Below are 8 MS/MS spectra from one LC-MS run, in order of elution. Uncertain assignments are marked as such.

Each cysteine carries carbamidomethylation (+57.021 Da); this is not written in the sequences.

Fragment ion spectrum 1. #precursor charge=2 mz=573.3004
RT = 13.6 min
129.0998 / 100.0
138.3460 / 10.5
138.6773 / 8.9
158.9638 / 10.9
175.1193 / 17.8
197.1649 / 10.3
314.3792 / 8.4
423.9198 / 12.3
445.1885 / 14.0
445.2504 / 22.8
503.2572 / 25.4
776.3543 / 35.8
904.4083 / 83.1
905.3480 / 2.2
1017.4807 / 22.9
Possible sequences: {"KIQSADQAER": 0.98}
Fragment assignments: 175.1193: y1, 503.2572: y4, 776.3543: y7, 904.4083: y8

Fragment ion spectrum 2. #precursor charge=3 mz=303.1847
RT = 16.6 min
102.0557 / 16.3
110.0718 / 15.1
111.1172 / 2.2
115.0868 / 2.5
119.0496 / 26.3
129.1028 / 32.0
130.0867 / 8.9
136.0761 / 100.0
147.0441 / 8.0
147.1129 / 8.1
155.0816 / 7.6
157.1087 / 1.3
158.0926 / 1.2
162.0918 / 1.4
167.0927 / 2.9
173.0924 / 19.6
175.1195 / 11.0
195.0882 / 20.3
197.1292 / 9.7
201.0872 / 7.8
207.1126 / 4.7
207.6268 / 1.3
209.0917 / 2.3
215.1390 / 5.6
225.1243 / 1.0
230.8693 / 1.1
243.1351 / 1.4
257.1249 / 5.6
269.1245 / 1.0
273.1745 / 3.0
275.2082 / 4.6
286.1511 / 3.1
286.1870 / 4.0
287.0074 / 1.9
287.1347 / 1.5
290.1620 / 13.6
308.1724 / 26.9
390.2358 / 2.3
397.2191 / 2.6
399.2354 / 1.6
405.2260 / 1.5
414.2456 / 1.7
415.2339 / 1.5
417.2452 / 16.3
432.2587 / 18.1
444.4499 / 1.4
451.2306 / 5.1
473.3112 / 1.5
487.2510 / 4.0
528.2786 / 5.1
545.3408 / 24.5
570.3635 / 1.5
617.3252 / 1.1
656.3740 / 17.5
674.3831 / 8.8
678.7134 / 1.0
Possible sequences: {"HGIPLDKK": 0.90}
Fragment assignments: 147.1129: y1, 275.2082: y2, 390.2358: y3, 195.0882: b2, 308.1724: b3, 405.2260: b4, 129.1028: y1-H2O, 130.0867: y1-NH3, 290.1620: b3-H2O, 167.0927: a2, 110.0718: imm H

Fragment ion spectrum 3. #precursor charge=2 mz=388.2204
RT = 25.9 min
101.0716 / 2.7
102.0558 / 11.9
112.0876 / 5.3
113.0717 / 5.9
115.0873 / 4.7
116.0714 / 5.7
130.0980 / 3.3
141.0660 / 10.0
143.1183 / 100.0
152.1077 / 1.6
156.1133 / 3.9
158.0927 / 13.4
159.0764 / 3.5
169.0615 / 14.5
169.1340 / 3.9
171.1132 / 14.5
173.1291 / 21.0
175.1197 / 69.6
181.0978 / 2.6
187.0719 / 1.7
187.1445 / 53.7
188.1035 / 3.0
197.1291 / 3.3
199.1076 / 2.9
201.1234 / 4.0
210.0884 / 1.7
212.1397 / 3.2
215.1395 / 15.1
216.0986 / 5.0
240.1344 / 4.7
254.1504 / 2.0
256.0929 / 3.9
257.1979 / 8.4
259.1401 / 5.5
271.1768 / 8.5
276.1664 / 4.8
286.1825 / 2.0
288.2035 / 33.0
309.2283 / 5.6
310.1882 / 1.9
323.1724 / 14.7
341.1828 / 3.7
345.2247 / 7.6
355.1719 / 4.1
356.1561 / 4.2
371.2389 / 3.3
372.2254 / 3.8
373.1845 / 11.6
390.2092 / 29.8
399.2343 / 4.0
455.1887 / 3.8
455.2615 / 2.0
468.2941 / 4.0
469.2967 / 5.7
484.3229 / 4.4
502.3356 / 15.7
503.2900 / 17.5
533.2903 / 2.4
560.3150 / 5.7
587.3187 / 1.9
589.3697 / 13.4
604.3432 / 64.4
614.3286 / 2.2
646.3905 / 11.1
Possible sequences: {"EGSLTIR": 0.90}
Fragment assignments: 175.1197: y1, 288.2035: y2, 502.3356: y4, 589.3697: y5, 646.3905: y6, 187.0719: b2, 158.0927: y1-NH3, 271.1768: y2-NH3, 371.2389: y3-H2O, 372.2254: y3-NH3, 484.3229: y4-H2O, 286.1825: y5-H2O++, 169.0615: b2-H2O, 256.0929: b3-H2O, 102.0558: a1, 159.0764: a2, 112.0876: imm R-NH3

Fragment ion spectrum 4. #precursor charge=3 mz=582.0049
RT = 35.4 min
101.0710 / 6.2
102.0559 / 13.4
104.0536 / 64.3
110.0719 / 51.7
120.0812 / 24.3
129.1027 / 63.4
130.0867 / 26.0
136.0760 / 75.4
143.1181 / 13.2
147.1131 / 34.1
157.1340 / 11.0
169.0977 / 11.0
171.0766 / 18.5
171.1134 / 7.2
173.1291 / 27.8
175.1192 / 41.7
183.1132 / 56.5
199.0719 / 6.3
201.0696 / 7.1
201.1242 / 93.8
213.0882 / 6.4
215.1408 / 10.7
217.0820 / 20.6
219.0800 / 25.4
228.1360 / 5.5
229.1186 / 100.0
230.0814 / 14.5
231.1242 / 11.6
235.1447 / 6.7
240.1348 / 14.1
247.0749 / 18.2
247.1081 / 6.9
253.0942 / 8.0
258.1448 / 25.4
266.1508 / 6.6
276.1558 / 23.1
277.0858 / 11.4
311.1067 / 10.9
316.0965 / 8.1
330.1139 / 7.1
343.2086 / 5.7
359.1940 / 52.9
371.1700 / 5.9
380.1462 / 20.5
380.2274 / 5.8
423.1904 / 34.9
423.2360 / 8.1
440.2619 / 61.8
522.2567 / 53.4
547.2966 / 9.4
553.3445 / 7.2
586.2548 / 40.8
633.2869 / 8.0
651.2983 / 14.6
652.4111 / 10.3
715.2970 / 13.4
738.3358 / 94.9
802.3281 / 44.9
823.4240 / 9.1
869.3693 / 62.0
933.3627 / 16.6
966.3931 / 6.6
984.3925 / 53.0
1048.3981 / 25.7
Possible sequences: {"EVAKHPPAVYVLPPAR": 0.75}
Fragment assignments: 175.1192: y1, 343.2086: y3, 440.2619: y4, 553.3445: y5, 652.4111: y6, 229.1186: b2, 423.2360: y4-NH3, 547.2966: b5-H2O, 102.0559: a1, 201.1242: a2, 266.1508: int PPA, 110.0719: imm H, 136.0760: imm Y
Probably mixed in: IDMSEYM[Oxidation]EK (2+), giving 147.1131: y1, 276.1558: y2, 423.1904: y3, 586.2548: y4, 715.2970: y5, 802.3281: y6, 933.3627: y7, 1048.3981: y8

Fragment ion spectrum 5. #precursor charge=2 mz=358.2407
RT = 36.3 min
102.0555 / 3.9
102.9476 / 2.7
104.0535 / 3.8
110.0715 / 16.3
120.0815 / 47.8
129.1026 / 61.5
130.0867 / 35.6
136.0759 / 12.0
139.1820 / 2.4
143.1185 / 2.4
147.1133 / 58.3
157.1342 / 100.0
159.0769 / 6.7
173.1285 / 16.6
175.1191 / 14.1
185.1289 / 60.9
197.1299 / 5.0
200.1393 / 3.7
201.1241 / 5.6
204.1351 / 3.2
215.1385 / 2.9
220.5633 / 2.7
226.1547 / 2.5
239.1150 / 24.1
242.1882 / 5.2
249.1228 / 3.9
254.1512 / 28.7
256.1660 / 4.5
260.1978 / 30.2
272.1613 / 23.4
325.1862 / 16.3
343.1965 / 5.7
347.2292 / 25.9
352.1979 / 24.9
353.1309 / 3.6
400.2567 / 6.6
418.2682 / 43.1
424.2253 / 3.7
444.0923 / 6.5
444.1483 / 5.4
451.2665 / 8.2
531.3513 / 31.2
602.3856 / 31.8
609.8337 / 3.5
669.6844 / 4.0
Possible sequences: {"LAIASLK": 0.95}
Fragment assignments: 147.1133: y1, 260.1978: y2, 347.2292: y3, 418.2682: y4, 531.3513: y5, 602.3856: y6, 185.1289: b2, 129.1026: y1-H2O, 130.0867: y1-NH3, 242.1882: y2-H2O, 400.2567: y4-H2O, 201.1241: y4-NH3++, 157.1342: a2, 159.0769: int AS, 254.1512: int IAS-H2O, 256.1660: int AIA, 272.1613: int IAS, 343.1965: int AIAS

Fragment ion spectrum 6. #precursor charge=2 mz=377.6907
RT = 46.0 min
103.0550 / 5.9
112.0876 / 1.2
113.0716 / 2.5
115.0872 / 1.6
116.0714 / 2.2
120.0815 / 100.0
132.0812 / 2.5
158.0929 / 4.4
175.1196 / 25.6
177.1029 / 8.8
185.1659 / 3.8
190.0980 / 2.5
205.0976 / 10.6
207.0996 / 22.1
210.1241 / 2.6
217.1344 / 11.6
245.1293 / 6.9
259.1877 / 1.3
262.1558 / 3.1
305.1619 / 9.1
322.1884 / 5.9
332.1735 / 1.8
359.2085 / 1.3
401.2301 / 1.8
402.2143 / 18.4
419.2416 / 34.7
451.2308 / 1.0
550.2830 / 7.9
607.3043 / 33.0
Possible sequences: {"FGGTASSK": 0.30}
Fragment assignments: 550.2830: y6, 607.3043: y7, 205.0976: b2, 177.1029: a2, 120.0815: imm F

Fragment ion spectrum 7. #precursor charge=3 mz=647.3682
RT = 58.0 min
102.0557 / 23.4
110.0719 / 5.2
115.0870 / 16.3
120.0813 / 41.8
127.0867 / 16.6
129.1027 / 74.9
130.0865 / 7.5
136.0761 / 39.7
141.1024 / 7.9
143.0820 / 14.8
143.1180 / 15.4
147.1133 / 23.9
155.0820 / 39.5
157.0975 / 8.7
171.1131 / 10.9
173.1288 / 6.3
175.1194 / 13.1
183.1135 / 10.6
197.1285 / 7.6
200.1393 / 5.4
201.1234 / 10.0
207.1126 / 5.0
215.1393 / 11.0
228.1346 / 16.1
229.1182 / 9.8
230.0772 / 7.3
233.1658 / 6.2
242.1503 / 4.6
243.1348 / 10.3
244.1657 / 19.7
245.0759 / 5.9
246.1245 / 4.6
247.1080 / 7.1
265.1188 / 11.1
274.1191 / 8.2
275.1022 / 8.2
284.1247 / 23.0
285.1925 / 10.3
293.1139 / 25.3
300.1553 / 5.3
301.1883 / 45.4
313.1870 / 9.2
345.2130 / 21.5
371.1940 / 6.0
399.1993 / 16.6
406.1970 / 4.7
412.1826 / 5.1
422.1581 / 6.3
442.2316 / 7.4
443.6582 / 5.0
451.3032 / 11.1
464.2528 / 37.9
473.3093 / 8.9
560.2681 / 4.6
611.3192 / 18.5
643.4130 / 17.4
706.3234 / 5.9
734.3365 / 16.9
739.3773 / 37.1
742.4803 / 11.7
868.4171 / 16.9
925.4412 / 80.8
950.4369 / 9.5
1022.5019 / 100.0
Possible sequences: no peptide assigned
Several fragments fit a peptide of similar m/z: AAGLEYEIAPGEGAFYGPK (3+), giving 143.0820: b2, 147.1133: y1, 244.1657: y2, 301.1883: y3, 313.1870: b4, 442.2316: b5, 464.2528: y4, 611.3192: y5, 734.3365: b7, 739.3773: y7, 868.4171: y8, 925.4412: y9

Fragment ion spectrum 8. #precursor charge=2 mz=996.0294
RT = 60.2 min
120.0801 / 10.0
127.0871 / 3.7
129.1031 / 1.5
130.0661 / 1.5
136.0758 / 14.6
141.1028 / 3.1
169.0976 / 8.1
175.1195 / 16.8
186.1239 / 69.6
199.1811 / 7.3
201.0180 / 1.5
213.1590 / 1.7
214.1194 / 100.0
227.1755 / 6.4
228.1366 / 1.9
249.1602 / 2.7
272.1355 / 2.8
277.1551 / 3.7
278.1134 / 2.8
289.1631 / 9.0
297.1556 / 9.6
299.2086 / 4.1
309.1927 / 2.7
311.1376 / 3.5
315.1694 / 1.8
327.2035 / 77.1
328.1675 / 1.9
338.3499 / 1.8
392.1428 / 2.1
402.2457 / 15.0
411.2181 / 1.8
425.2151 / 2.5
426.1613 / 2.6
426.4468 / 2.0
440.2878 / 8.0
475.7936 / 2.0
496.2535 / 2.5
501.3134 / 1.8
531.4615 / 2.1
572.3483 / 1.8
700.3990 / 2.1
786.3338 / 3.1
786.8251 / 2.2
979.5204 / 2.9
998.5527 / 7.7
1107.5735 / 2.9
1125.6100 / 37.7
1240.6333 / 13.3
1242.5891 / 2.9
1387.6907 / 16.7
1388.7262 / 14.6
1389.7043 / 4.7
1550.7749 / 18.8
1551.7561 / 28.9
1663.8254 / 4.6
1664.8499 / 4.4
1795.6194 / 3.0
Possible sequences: no confident match
Several fragments fit a peptide of similar m/z: NVIIYFDEPAQQAVINR (2+), giving 175.1195: y1, 214.1194: b2, 289.1631: y2, 327.2035: b3, 402.2457: y3, 440.2878: b4, 501.3134: y4, 572.3483: y5, 1240.6333: y11, 1387.6907: y12

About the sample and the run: Sample conditions: material: cell pellet. The proteins were cleaved with trypsin. The data come from Q Exactive.